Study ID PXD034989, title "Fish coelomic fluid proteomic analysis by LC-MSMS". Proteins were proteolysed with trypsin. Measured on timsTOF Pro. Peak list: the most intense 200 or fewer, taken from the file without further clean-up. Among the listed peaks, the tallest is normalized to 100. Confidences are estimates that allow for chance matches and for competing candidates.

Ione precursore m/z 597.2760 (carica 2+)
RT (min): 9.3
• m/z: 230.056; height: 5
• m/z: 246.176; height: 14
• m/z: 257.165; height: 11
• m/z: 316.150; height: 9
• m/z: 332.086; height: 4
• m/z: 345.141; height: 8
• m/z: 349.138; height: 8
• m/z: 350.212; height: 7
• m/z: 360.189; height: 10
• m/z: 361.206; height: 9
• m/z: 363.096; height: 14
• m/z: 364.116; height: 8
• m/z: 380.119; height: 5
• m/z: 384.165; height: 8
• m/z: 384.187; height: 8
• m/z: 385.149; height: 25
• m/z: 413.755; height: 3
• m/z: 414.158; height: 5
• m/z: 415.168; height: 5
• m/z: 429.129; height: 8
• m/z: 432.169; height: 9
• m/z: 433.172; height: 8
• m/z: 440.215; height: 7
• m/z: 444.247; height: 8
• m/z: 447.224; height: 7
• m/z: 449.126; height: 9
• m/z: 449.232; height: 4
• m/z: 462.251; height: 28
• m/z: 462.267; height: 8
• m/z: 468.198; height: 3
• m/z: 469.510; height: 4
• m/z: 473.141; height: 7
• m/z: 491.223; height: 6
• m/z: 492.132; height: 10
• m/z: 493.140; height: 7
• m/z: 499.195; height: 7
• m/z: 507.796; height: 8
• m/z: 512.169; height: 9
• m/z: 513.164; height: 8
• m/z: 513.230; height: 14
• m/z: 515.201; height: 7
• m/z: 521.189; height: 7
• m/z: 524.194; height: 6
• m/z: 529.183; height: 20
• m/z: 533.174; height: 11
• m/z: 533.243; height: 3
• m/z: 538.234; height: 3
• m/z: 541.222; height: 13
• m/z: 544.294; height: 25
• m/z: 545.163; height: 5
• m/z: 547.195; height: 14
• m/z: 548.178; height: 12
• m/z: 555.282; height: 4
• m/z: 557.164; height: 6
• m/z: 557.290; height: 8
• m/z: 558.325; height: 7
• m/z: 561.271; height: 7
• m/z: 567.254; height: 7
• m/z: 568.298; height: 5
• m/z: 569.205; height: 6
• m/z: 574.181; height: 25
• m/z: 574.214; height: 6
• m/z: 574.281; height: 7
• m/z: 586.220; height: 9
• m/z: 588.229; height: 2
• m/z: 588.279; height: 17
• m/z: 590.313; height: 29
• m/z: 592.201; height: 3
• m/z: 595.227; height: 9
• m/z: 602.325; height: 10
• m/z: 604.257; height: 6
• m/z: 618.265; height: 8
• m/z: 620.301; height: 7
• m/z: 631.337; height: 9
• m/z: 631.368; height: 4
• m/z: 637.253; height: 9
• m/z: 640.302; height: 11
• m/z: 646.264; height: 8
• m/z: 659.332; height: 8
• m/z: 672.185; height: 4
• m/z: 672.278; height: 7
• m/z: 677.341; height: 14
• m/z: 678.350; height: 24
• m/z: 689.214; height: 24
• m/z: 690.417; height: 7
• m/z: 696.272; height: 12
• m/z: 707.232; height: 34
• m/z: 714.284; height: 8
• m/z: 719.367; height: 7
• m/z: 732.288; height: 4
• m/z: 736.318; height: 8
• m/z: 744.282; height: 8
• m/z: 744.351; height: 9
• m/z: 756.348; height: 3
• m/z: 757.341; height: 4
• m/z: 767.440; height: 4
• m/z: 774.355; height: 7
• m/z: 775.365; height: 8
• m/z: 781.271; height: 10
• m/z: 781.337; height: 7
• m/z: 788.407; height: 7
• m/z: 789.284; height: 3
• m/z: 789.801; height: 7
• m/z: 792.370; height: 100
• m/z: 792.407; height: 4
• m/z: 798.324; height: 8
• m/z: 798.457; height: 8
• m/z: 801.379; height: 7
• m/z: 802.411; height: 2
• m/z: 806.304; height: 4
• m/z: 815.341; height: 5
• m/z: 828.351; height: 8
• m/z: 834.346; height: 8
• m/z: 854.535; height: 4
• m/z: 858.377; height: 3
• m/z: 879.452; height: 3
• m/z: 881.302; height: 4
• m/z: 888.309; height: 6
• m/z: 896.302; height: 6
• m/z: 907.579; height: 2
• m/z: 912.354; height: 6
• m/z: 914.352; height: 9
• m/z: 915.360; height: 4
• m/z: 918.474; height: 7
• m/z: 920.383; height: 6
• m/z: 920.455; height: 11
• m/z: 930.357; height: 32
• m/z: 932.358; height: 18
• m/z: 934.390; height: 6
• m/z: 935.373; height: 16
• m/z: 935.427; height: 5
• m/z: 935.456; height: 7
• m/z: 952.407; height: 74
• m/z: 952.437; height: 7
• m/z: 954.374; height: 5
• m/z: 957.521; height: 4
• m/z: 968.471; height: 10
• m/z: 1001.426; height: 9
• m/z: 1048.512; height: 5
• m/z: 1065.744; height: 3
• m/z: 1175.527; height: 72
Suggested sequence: QIC[Carbamidomethyl]DSQTDVK
P(correct): 99%
Other contenders: nothing close
PTMs: carbamidomethylation on C3
Chemical formula: C47H80N14O20S
Calculated monoisotopic mass: 1192.5394 Da
Bond coverage: 8 of 9
Order taken from the database: V9-K10
What each peak is: 246.176 = y2, 316.150 = internal TDV, 345.141 = internal QTD, 361.206 = y3, 363.096 = internal C[Carbamidomethyl]DS, 384.165 = b3-H2O, 385.149 = b3-NH3, 432.169 = internal DSQT, 444.247 = y4-H2O, 462.251 = y4, 468.198 = y8-NH3++, 499.195 = b4-H2O, 533.243 = y9++, 586.220 = b5-H2O, 588.279 = p-H2O++, 590.313 = y5, 659.332 = y6-H2O, 677.341 = y6, 714.284 = b6-H2O, 732.288 = b6, 774.355 = y7-H2O, 792.370 = y7, 815.341 = b7-H2O, 930.357 = b8-H2O, 934.390 = y8-H2O, 935.373 = y8-NH3, 952.407 = y8